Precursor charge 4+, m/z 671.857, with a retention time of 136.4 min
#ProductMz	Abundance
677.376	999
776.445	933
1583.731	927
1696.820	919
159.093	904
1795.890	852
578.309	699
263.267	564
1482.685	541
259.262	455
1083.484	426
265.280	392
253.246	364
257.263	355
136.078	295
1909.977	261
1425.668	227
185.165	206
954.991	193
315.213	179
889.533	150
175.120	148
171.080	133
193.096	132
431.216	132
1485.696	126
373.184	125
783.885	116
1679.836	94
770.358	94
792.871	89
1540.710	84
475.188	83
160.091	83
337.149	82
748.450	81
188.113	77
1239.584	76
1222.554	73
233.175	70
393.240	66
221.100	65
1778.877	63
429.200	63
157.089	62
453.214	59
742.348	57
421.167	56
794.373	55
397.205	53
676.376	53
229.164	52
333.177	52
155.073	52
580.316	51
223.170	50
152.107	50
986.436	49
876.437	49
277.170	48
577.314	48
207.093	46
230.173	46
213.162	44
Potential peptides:
* (+304.21)-TGDVVIVLTGWRPGSGYTNTMR | high
Mods: a TMTpro tag on the N-terminus
Monoisotopic mass: 2683.4077 Da
Explained intensity: 61%
Cleavages seen: 12 of 21
Measured neutral mass: 2683.399 Da
Labelled peaks:
| m/z | ion |
|---|---|
| 136.078 | Imm-Y |
| 159.093 | Imm-W |
| 175.120 | y1 |
| 578.309 | b3 |
| 677.376 | b4 |
| 748.450 | a5 |
| 776.445 | b5 |
| 889.533 | b6 |
| 954.991 | y17^2 |
| 986.436 | y9 |
| 1083.484 | y10 |
| 1222.554 | y11-NH3 |
| 1239.584 | y11 |
| 1425.668 | y12 |
| 1482.685 | y13 |
| 1583.731 | y14 |
| 1696.820 | y15 |
| 1778.877 | y16-NH3 |
| 1795.890 | y16 |

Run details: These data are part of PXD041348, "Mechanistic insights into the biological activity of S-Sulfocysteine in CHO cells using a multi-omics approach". This sample is of Cricetulus griseus origin. The sample: run type: fraction series; strain: CHO-K1 GS; material: cells; extract: tryptic peptides, high pH reversed-phase fraction; fraction: fraction 4. Proteins were subjected to digestion with trypsin. The experiment used timsTOF Pro as its mass spectrometer.